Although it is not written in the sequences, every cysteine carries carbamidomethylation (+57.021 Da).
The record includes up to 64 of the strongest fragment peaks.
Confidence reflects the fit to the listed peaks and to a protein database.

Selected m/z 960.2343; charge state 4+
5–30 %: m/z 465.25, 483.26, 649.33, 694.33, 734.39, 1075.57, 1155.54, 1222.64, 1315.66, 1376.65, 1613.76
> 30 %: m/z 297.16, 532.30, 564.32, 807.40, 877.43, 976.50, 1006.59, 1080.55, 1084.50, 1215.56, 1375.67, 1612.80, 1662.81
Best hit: ADRGFFLNYMVANLPAPQAVSTVNDAVVDTEGLQSK (prob. 90%)
Modified residues: none; Molecular formula: C169H265N45O55S; Calculated monoisotopic mass: 3836.9043 Da; Mass error: +1.0 ppm; Explained intensity: 73%; Bonds covered: 11 of 35; Neutral mass: 3836.908 Da; Stretches of unproven order: A1-F6, N8-Y9, V11-L14, P15-V20, S21-V23, N24-A26, D29-E31, G32-K36
What each peak is:
| m/z | ion |
|---|---|
| 297.16 | int APQ |
| 465.25 | int GFFL |
| 483.26 | int PQAVS |
| 532.30 | y5 |
| 564.32 | int PAPQAV |
| 694.33 | b6 |
| 807.40 | b7 |
| 877.43 | y8 |
| 976.50 | y9 |
| 1075.57 | y10 |
| 1084.50 | b9 |
| 1215.56 | b10 |
| 1375.67 | y13 |
| 1612.80 | b14 |
| 1662.81 | y16 |

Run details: Species listed for the study: Leishmania tarentolae and Trypanosoma cruzi cruzi. Digestion: trypsin. MS instrument: Q Exactive | fragmentation: HCD.